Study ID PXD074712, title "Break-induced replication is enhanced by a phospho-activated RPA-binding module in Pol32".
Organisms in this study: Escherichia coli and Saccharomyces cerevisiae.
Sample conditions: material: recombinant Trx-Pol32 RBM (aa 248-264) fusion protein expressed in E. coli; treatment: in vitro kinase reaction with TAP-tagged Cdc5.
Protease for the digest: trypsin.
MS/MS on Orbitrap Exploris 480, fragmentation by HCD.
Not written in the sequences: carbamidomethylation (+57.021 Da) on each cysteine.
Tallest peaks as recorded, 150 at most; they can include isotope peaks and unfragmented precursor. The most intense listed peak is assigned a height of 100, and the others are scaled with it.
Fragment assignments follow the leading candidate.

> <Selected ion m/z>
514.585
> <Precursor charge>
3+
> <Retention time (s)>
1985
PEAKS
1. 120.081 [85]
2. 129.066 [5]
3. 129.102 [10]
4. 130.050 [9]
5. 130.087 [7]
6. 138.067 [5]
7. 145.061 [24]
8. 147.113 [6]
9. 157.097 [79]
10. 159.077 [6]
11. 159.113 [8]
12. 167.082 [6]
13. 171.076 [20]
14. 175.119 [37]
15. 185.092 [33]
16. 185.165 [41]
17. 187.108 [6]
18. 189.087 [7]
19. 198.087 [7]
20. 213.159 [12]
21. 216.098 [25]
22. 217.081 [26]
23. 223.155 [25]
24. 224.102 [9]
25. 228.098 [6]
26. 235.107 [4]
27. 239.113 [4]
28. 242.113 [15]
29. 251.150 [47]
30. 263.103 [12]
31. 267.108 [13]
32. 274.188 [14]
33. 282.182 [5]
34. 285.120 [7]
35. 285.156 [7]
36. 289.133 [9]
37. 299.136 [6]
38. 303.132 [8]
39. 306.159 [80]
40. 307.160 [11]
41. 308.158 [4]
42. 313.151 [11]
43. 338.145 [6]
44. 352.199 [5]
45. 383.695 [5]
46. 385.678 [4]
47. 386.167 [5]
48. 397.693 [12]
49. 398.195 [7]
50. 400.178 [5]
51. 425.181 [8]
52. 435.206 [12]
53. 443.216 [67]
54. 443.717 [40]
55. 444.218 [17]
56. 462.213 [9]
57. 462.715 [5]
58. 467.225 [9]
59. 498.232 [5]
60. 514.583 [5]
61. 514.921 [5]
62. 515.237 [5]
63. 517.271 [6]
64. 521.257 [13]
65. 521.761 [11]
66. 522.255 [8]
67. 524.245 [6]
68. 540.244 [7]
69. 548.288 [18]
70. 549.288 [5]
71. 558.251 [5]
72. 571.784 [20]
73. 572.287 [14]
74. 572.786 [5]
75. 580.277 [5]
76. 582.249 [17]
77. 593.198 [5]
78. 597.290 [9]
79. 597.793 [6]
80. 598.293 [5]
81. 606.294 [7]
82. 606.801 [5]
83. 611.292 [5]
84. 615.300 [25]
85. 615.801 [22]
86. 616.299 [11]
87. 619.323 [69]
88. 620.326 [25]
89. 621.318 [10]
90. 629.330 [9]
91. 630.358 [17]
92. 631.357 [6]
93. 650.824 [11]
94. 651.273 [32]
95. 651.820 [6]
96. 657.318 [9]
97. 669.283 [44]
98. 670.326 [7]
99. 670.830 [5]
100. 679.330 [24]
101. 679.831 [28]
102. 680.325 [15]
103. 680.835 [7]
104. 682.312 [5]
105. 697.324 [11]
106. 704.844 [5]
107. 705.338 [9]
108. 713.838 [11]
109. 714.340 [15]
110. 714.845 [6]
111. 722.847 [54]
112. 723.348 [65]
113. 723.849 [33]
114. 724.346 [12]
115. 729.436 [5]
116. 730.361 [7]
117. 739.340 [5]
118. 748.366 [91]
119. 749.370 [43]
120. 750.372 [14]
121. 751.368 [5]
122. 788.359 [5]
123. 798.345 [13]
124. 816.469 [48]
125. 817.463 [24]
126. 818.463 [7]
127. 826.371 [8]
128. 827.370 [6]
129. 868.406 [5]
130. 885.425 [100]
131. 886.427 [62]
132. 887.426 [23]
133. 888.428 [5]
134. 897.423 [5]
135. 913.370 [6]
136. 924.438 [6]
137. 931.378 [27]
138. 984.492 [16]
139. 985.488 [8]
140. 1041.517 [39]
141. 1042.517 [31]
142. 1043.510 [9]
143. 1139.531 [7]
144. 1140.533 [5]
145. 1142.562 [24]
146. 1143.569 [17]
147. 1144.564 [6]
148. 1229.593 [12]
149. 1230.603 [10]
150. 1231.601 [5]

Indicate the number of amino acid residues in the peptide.
Peptide length = 15 residues.

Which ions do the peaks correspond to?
{"175.119": "y1 +R", "306.159": "y2 +M", "435.206": "y3 +E", "548.288": "y4 +L", "619.323": "y5 +A", "748.366": "y6 +E", "885.425": "y7 +H", "443.216": "y7 2+", "984.492": "y8 +V", "1041.517": "y9 +G", "521.257": "y9 2+", "1142.562": "y10 +T", "571.784": "y10 2+", "1229.593": "y11 +S", "615.300": "y11 2+", "650.824": "y12 2+ +A", "679.330": "y13 2+ +G", "722.847": "y14 2+ +S", "185.092": "b2 +PS", "242.113": "b3 +G", "313.151": "b4 +A", "400.178": "b5 +S", "558.251": "b7 +TG", "657.318": "b8 +V", "397.693": "b9 2+ +H", "462.213": "b10 2+ +E", "289.133": "y2-NH3", "730.361": "y6-H2O", "606.294": "y11-H2O 2+", "670.326": "y13-H2O 2+", "713.838": "y14-H2O 2+", "167.082": "b2-H2O", "224.102": "b3-H2O", "540.244": "b7-H2O", "157.097": "a2", "285.156": "a4", "514.583": "parent 3+", "129.066": "internal-GA", "145.061": "internal-SG", "159.077": "internal-AS", "171.076": "internal-ST-H2O", "189.087": "internal-ST", "198.087": "internal-SGA-H2O", "216.098": "internal-SGA", "239.113": "internal-HE-CO", "267.108": "internal-HE", "303.132": "internal-SGAS", "338.145": "internal-HEA", "307.160": "y2 iso1", "398.195": "b9 2+ iso1", "443.717": "y7 2+ iso1", "444.218": "y7 2+ iso2", "462.715": "b10 2+ iso1", "514.921": "parent 3+ iso1", "521.761": "y9 2+ iso1", "549.288": "y4 iso1", "572.287": "y10 2+ iso1", "572.786": "y10 2+ iso2", "606.801": "y11-H2O 2+ iso1", "615.801": "y11 2+ iso1", "616.299": "y11 2+ iso2", "620.326": "y5 iso1", "670.830": "y13-H2O 2+ iso1", "679.831": "y13 2+ iso1", "714.340": "y14-H2O 2+ iso1", "714.845": "y14-H2O 2+ iso2", "723.348": "y14 2+ iso1", "723.849": "y14 2+ iso2", "724.346": "y14 2+ iso3", "749.370": "y6 iso1", "750.372": "y6 iso2", "886.427": "y7 iso1", "887.426": "y7 iso2", "888.428": "y7 iso3", "985.488": "y8 iso1", "1042.517": "y9 iso1", "1143.569": "y10 iso1", "1144.564": "y10 iso2", "1230.603": "y11 iso1", "1231.601": "y11 iso2"}

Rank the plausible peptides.
PSGASTGVHEALEMR (high, 99%)